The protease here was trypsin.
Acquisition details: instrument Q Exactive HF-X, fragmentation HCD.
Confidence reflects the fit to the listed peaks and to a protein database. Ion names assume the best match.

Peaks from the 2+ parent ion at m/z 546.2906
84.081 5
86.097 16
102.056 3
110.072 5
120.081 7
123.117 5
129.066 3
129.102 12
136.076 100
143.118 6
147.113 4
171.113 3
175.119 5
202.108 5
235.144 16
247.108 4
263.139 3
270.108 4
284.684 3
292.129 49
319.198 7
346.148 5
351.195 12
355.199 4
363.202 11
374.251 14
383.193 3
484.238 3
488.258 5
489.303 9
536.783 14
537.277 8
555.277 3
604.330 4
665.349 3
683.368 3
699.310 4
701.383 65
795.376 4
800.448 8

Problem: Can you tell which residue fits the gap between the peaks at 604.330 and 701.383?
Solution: They sit 97.053 apart, and that matches proline (P) (residue mass 97.053).

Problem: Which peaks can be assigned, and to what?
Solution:
  147.113 y1 +K
  319.198 y3 +TA
  489.303 y5 +GL
  604.330 y6 +D
  701.383 y7 +P
  351.195 y7^2
  800.448 y8 +V
  129.066 b2 +AG
  292.129 b3 +Y
  129.102 y1-H2O
  683.368 y7-H2O
  143.118 internal GL-CO
  171.113 internal GL
  235.144 internal YV-CO
  263.139 internal YV
  270.108 internal PDG
  383.193 internal PDGL
  484.238 internal PDGLT
  555.277 internal PDGLTA
  84.081 K-NH3 immonium
  86.097 L/I immonium
  136.076 Y immonium

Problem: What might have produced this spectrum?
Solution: AGYVPDGLTAK
Probability: 0.99
Also possible: none

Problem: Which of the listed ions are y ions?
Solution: y1, y3, y5, y6, y7 and y8.